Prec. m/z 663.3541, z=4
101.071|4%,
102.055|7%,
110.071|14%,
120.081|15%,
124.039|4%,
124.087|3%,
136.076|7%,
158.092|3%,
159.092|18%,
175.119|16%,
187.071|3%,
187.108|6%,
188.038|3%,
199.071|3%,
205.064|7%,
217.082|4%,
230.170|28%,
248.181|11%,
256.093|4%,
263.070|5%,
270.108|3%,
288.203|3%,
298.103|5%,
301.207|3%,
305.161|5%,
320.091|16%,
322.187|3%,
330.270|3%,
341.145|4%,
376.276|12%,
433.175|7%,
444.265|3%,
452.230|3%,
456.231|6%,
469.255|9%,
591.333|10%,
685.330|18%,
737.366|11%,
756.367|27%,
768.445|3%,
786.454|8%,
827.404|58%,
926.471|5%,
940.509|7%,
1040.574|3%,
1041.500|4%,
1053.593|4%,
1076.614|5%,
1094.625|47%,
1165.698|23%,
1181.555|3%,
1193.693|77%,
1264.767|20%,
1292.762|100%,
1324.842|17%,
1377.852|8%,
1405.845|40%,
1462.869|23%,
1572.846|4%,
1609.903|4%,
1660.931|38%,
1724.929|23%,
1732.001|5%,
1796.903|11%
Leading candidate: [TMT6plex]-AGYTDK[TMT6plex]VVIGM[Oxidation]DVAASEFFR
Confidence: firm
PTMs: a TMT 6/10/11-plex tag on the N-terminus, a TMT 6/10/11-plex tag on K6 and oxidation on M11; Calculated monoisotopic mass: 2649.3878 Da; Mass error: -0.2 ppm; Bonds covered: 15 of 19; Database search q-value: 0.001; From protein: Alpha-enolase (ENO1, P06733); Protein positions: 234-253; Taxon: Homo sapiens
Peak identities:
101.071|4% <?>,
102.055|7% <imm(E)>,
110.071|14% <?>,
120.081|15% <imm(F)>,
124.039|4% <?>,
124.087|3% <?>,
136.076|7% <imm(Y)>,
158.092|3% <y1-NH3+>,
159.092|18% <?>,
175.119|16% <y1+>,
187.071|3% <?>,
187.108|6% <?>,
188.038|3% <?>,
199.071|3% <internal-TD-H2O>,
205.064|7% <internal-GM[Oxidation]>,
217.082|4% <internal-TD>,
230.170|28% <tag ion>,
248.181|11% <?>,
256.093|4% <?>,
263.070|5% <internal-M[Oxidation]D>,
270.108|3% <?>,
288.203|3% <?>,
298.103|5% <?>,
301.207|3% <b1+>,
305.161|5% <y2-NH3+>,
320.091|16% <internal-GM[Oxidation]D>,
322.187|3% <y2+>,
330.270|3% <?>,
341.145|4% <?>,
376.276|12% <?>,
433.175|7% <internal-IGM[Oxidation]D>,
444.265|3% <?>,
452.230|3% <y3-NH3+>,
456.231|6% <?>,
469.255|9% <y3+>,
591.333|10% <?>,
685.330|18% <y5+>,
737.366|11% <b5+>,
756.367|27% <y6+>,
768.445|3% <?>,
786.454|8% <?>,
827.404|58% <y7+>,
926.471|5% <y8+>,
940.509|7% <?>,
1040.574|3% <?>,
1041.500|4% <y9+>,
1053.593|4% <?>,
1076.614|5% <b6-H2O+>,
1094.625|47% <b6+>,
1165.698|23% <a7+>,
1181.555|3% <y11-CH4SO+>,
1193.693|77% <b7+>,
1264.767|20% <a8+>,
1292.762|100% <b8+>,
1324.842|17% <?>,
1377.852|8% <a9+>,
1405.845|40% <b9+>,
1462.869|23% <b10+>,
1572.846|4% <?>,
1609.903|4% <b11+>,
1660.931|38% <b12-CH4SO+>,
1724.929|23% <b12+>,
1732.001|5% <?>,
1796.903|11% <?>

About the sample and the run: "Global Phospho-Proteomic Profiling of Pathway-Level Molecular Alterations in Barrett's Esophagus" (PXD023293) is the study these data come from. organism=Homo sapiens. Pilot study mapping proteome and phosphoproteome changes in Barrett's esophagus lesions versus paired adjacent normal squamous tissue and biopsies from non-Barrett's patients. Two cohorts of ten biopsies each (discovery, deeply fractionated; validation, shallow) were TMT-multiplexed, with phosphopeptide enrichment. Conditions of this sample: material: esophageal biopsy; multiplexed: Barrett's esophagus, paired adjacent normal and non-Barrett's control biopsies. Protease: trypsin. Spectra were acquired on Q Exactive HF-X. Peaks come from MaxQuant's processed lists, in which most multiply charged fragments are given as 1+.